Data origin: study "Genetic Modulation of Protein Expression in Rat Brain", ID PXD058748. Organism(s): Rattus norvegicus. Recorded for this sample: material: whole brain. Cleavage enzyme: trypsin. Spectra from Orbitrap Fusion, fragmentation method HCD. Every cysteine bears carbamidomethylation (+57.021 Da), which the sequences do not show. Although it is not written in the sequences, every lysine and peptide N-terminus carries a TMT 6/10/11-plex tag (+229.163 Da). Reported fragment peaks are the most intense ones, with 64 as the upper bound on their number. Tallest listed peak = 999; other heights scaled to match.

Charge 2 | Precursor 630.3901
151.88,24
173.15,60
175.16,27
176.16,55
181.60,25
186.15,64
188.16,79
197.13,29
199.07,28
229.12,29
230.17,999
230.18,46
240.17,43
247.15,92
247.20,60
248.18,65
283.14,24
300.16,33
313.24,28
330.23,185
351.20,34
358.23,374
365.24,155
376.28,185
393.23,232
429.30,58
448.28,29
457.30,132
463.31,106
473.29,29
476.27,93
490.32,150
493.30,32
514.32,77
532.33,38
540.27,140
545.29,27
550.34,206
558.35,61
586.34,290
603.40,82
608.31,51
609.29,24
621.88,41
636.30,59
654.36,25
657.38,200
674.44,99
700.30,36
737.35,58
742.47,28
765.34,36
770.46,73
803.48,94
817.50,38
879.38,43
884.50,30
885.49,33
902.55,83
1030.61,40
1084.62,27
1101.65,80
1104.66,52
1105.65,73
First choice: QVEALNK
Confidence in the match: 0.99
Elemental formula: C50[13C]8H100N12[15N]2O16 | Calculated mass: 1258.7651 Da | Intensity explained: 56% | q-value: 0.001 | From protein: Phosphatidylinositol 4,5-bisphosphate 3-kinase catalytic subunit beta isoform (Pik3cb, Q9Z1L0) | Residues: 712-718 | Organism: Rattus norvegicus
Peak identities:
- tag ion, 230.17
- b1, 358.23
- b3, 586.34
- b4, 657.38
- a1, 330.23
- y1, 376.28
- y2, 490.32
- b2, 457.30
- y4, 674.44
- y5, 803.48
- y6, 902.55
- y3, 603.40
- b5, 770.46
- a3, 558.35
- a2, 429.30
- precursor-NH3^2, 621.88
- VEA internal, 300.16
- b6, 884.50
- y2-NH3, 473.29
- VE internal, 229.12
- a5, 742.47